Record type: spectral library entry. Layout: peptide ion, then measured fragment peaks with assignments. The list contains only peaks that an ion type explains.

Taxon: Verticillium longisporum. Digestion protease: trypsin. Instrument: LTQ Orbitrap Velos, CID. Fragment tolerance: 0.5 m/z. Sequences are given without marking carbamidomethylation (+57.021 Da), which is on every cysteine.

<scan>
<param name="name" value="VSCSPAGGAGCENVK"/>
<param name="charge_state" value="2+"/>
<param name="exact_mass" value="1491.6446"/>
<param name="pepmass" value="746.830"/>
<mz>329.15 343.29 360.22 416.22 434.25 489.39 530.32 573.91 584.40 649.37 653.82 659.26 697.50 706.47 716.34 737.79 769.37 777.44 787.37 834.37 891.45 962.50 1004.36 1059.51 1060.68 1133.45 1146.48 1328.55 1346.46</mz>
<intensity>8.0 4.1 1.9 4.2 6.2 3.7 13.7 5.8 4.3 4.7 34.7 3.6 11.3 30.7 3.0 16.0 8.0 12.7 11.1 16.5 27.7 7.0 2.1 100.0 4.2 3.0 27.3 2.2 11.6</intensity>
<ann>"b3-H2O" "y3-NH3" "y3" "b4-H2O" "b4" "y4" "y11^2" "y12^2" "b6-H2O" "y5" "y13^2" "b7" "y14^2" "y6" "b8" "p-H2O^2" "b9-H2O" "y7" "b9" "y8" "y9" "y10" "b11" "y11" "y11 isotope" "b12" "y12" "b14-H2O" "b14"</ann>
</scan>
Match confidence: 99%

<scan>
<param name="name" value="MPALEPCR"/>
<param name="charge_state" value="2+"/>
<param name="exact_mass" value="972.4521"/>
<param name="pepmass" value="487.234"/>
<mz>175.14 229.28 272.20 282.22 300.19 413.30 422.04 432.39 433.38 542.45 561.33 562.45 674.30 745.39 842.50</mz>
<intensity>9.1 4.6 6.0 4.7 16.8 6.8 100.0 33.8 9.4 18.1 44.5 21.9 20.9 26.9 18.2</intensity>
<ann>"y1" "b2" "a3" "b3-H2O" "b3" "b4" "y7^2" "y3" "y3 isotope" "b5" "y4" "y4 isotope" "y5" "y6" "y7"</ann>
</scan>
Match confidence: 99%

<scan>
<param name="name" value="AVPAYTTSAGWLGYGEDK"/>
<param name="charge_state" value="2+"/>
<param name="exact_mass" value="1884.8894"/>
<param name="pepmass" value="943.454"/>
<mz>502.11 668.20 781.26 858.40 934.22 1024.39 1438.58</mz>
<intensity>6.1 25.4 17.9 100.0 35.3 13.5 7.3</intensity>
<ann>"b5" "y6" "y7" "y16^2" "p-H2O^2" "y9" "b14"</ann>
</scan>
Match confidence: 99%

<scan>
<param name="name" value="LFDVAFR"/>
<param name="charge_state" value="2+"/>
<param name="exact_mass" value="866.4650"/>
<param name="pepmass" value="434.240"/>
<mz>233.27 261.09 322.33 393.23 425.12 447.19 492.44 546.30 607.42 608.60 754.60</mz>
<intensity>16.5 22.7 4.9 16.5 5.1 6.1 9.1 1.6 100.0 2.0 4.0</intensity>
<ann>"a2" "b2" "y2" "y3" "p-H2O^2" "a4" "y4" "b5" "y5" "y5 isotope" "y6"</ann>
</scan>
Match confidence: 99%